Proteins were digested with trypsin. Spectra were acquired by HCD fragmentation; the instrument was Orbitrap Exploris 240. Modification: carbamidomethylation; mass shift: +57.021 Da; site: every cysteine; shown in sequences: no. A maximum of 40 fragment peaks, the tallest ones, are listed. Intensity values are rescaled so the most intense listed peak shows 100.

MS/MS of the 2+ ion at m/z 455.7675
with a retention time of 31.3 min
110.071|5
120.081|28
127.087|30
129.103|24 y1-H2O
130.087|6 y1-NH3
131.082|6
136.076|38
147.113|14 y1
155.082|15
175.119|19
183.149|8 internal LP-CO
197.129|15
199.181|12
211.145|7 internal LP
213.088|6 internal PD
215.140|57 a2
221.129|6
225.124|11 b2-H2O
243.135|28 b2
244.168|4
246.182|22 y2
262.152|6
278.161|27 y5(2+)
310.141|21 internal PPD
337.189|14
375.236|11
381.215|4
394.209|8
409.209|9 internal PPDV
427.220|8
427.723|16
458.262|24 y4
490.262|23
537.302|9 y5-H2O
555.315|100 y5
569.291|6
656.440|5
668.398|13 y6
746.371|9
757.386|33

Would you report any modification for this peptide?
No reportable modification.

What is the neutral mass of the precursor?
909.520 Da, where the mass equals 2 times (m/z − 1.00728).

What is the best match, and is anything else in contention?
ELLPPDVK, near certain